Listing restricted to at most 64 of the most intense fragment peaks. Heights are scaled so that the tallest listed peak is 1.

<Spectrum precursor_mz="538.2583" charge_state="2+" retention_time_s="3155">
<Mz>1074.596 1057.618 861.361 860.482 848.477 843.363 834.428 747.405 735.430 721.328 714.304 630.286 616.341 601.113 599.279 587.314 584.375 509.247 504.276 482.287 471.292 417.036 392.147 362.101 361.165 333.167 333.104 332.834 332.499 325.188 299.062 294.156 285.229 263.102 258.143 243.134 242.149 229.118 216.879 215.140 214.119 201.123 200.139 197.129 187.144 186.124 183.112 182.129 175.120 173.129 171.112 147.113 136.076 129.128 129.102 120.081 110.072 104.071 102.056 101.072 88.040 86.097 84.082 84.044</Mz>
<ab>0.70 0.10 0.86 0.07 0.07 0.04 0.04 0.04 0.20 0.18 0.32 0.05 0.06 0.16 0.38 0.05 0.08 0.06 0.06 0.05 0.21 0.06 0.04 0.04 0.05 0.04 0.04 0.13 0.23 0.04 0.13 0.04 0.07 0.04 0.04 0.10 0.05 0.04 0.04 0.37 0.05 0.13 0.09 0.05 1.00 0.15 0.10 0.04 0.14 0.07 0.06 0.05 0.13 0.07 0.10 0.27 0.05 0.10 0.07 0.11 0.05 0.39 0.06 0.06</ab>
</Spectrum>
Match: TLFDSSYSR
Confidence: secure, 98%
Chemical formula: C47H70N12O17
Calculated mass: 1074.4982 Da
Mass error: +3.6 ppm
Measured neutral mass: 1074.502 Da
Residues whose order the peaks leave open: T1-L2, S5-S8
Peak annotations:
a2: 187.144
imm(L/I): 86.097
y5: 599.279
b2: 215.140
y6: 714.304
imm(F): 120.081
y1: 175.120
imm(Y): 136.076
b2-H2O: 197.129
imm(D): 88.040
internal FD: 263.102
y7-H2O: 843.363

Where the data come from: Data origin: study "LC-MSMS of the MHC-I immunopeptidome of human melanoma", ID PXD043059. Taxon: Homo sapiens. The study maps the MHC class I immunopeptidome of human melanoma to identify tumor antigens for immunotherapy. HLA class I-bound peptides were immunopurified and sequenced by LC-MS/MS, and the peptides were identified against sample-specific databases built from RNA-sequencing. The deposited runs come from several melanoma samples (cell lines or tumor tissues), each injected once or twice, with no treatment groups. The peptides went into the measurement without being digested by a protease. Measured on orbitrap.